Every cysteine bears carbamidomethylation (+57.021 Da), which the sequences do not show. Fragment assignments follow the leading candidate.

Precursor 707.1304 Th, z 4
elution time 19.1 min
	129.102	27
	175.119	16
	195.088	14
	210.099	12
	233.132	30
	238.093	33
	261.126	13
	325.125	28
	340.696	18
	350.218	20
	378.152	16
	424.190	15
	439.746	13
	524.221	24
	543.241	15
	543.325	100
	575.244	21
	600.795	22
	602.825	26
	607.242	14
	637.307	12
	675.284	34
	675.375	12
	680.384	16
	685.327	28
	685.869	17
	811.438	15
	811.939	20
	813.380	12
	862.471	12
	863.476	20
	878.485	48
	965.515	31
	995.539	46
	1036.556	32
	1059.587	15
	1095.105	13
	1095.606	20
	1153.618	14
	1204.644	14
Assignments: y1 = 175.119; y5 = 543.325; y6 = 680.384; y6²⁺ = 340.696; y8 = 878.485; y8²⁺ = 439.746; y9 = 965.515; y10 = 1036.556; y12 = 1204.644; y12²⁺ = 602.825; y19²⁺ = 995.539; y20²⁺ = 1059.587; y21²⁺ = 1095.105; y25³⁺ = 863.476; b2 = 238.093; b3 = 325.125; b5 = 524.221; b6 = 637.307; b15²⁺ = 811.438; b4-H2O = 378.152; a2 = 210.099; b15²⁺+i = 811.939; y21²⁺+i = 1095.606
Interpretation: (+43.01)-GHSAQIAKPIRPGQHPAASPTHPSAIR
Est. probability: 0.99
Alternatives: none in contention
Modifications: carbamylation on the N-terminus; Molecular formula: C122H197N43O35; Theoretical neutral mass: 2824.4957 Da; Error: -1.1 ppm; Share of listed intensity explained: 65%; Bonds covered: 13 of 26; Source protein: Kinesin-1 heavy chain (KIF5B, P33176); Position in protein: 915-941; Measured neutral mass: 2824.492 Da; Order not fixed by the main ion series: G1-H2, A4-Q5, P9-H15, P16-A17, P20-T21, P23-I26

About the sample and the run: The sample derives from Homo sapiens. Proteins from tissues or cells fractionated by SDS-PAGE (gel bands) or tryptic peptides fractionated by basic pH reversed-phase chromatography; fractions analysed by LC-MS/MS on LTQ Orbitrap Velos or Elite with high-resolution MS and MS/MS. Conditions of this sample: clinical group: histologically normal; time: adult; material: natural killer cells; extract: basic reversed-phase peptide fractionation; method: basic reversed-phase fractionation, LTQ Orbitrap Elite; fraction: 11. Proteolytic enzyme: trypsin. Ions fragmented via HCD.